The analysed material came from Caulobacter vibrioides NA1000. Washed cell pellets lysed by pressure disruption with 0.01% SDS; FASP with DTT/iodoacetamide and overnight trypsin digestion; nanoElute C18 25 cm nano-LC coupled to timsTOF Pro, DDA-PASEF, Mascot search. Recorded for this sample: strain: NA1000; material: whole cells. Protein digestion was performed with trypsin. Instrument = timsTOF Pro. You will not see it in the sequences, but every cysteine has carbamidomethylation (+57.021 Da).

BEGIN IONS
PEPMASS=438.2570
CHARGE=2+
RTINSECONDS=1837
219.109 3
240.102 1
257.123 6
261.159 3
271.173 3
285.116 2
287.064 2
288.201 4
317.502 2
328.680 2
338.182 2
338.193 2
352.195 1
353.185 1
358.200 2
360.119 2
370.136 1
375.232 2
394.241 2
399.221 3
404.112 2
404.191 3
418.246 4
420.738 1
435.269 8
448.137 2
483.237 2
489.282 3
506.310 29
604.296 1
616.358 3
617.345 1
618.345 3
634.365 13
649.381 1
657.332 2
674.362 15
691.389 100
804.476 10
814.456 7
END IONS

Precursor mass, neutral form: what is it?
874.499 Da; that is (m/z − 1.00728) times 2.

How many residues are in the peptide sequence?
Its length is 8 residues.

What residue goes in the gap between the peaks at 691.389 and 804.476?
The gap equals 113.087 and corresponds to leucine or isoleucine (L/I), which has a residue mass of 113.084.

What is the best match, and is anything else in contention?
1) ALGQAFIR: very high

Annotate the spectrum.
int GQA 257.123
int FI 261.159
y2-NH3+ 271.173
y2+ 288.201
b4-H2O+ 352.195
b4-NH3+ 353.185
int GQAF 404.191
y3-NH3+ 418.246
y3+ 435.269
y4-NH3+ 489.282
y4+ 506.310
y5-NH3+ 617.345
y5+ 634.365
y6-NH3+ 674.362
y6+ 691.389
y7+ 804.476